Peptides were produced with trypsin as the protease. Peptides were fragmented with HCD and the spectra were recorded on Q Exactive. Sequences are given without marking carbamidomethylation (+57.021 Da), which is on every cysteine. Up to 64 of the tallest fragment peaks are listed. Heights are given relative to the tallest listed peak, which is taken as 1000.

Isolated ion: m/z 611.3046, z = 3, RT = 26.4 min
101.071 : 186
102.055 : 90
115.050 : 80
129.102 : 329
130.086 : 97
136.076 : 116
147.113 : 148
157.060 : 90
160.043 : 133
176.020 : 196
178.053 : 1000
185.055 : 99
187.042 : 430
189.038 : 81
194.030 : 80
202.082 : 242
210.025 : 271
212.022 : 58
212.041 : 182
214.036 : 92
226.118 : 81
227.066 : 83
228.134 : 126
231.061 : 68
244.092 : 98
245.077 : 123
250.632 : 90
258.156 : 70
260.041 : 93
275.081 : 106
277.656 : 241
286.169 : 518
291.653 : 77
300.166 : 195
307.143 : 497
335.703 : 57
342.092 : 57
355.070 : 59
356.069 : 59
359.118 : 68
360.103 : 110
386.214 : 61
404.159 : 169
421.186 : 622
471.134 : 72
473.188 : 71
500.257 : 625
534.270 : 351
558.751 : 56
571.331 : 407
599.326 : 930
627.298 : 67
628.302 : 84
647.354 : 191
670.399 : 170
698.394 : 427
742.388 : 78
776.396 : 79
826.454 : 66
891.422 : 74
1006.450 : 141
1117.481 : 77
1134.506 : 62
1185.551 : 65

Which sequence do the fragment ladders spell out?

The 3+ precursor at m/z 611.3046 corresponds to a neutral mass of 1830.892 Da.

y ions: C-terminus first, starting mass water plus a proton (19.018):
y1 147.113: +128.095 = K
y2 307.143: +160.030 = C(+57.02)
y3 421.186: +114.043 = N
y4 534.270: +113.084 = L/I
y5 647.354: +113.084 = L/I
y6 776.396: +129.042 = E
y7 891.422: +115.026 = D
y8 1006.450: +115.028 = D
y9 1134.506: +128.056 = Q
Last y ion to whole peptide (MH+): 697.39 = unidentified residues

b series (read from the N-terminus; start 1.007, a proton):
b2 258.156: +257.149 = possibly E + K, or R + T
b3 386.214: +128.058 = Q
b4 500.257: +114.043 = N
b5 599.326: +99.069 = V
b6 698.394: +99.068 = V
b7 826.454: +128.060 = Q
b(n) 1185.551: +359.097 = unidentified residues

These steps get as far as <gap 257.149>QNVVQDDELLNCK, leaving the gaps open. Each L may be isoleucine.

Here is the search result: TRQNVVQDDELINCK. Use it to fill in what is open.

257.149: TR, 257.149 by calculation
Its calculated mass is 1830.889 Da, and the precursor gives 1830.892.

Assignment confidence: 0.99
Peaks accounted for: 147.113 -> y_1 | 307.143 -> y_2 | 421.186 -> y_3 | 534.270 -> y_4 | 647.354 -> y_5 | 776.396 -> y_6 | 891.422 -> y_7 | 1006.450 -> y_8 | 1134.506 -> y_9 | 258.156 -> b_2 | 386.214 -> b_3 | 500.257 -> b_4 | 250.632 -> b_4++ | 599.326 -> b_5 | 300.166 -> b_5++ | 698.394 -> b_6 | 826.454 -> b_7 | 1185.551 -> b_10 | 129.102 -> y_1-H2O | 130.086 -> y_1-NH3 | 404.159 -> y_3-NH3 | 1117.481 -> y_9-NH3 | 558.751 -> y_9-H2O++ | 291.653 -> b_5-NH3++ | 571.331 -> a_5 | 670.399 -> a_6 | 227.066 -> int. DE-H2O | 228.134 -> int. VQ | 231.061 -> int. DD | 244.092 -> int. QD | 245.077 -> int. DE | 275.081 -> int. NC | 342.092 -> int. DDE-H2O | 359.118 -> int. QDD | 360.103 -> int. DDE | 473.188 -> int. DDEL | 101.071 -> imm(Q) | 102.055 -> imm(E)